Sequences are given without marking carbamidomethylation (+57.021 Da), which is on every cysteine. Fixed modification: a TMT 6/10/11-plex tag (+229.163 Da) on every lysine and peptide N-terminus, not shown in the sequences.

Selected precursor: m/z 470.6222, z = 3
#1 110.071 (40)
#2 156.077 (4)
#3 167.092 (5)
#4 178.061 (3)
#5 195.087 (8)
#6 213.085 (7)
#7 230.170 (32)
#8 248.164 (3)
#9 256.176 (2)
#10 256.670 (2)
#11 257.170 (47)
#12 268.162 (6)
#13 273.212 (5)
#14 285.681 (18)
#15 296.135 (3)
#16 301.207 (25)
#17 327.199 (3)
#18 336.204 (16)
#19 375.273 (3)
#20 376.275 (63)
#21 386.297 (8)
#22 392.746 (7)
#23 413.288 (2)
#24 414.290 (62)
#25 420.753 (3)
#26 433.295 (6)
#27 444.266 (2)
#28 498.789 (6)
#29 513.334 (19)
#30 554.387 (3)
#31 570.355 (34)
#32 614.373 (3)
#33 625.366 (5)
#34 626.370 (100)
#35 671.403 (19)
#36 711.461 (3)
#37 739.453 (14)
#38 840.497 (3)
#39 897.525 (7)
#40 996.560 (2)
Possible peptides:
#1 AIPDITGHK | high, 99%
Elemental formula: C58[13C]8H110N14[15N]2O17 | Monoisotopic mass: 1408.8444 Da | Precursor error: +0.3 ppm | Cleavages seen: 7 of 8 | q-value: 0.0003 | Species: Gallus gallus | Precursor neutral mass: 1408.845 Da
Identified fragments: 376.275 (y1), 513.334 (y2), 257.170 (y2++), 570.355 (y3), 285.681 (y3++), 671.403 (y4), 336.204 (y4++), 392.746 (y5++), 996.560 (y7), 498.789 (y7++), 301.207 (b1), 414.290 (b2), 626.370 (b4), 739.453 (b5), 840.497 (b6), 897.525 (b7), 327.199 (y4-H2O++), 273.212 (a1), 386.297 (a2), 711.461 (a5), 167.092 (internal GH-CO), 195.087 (internal GH), 213.085 (internal PD), 296.135 (internal TGH), 110.071 (immonium H), 230.170 (cleaved tag)

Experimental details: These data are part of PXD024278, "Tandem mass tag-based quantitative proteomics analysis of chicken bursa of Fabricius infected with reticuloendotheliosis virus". Sample origin: Gallus gallus. Recorded for this sample: strain: specific-pathogen-free chicken; material: bursa of Fabricius; fraction: 5. Protein cleavage by trypsin. Instrument and fragmentation method: Q Exactive Plus, HCD.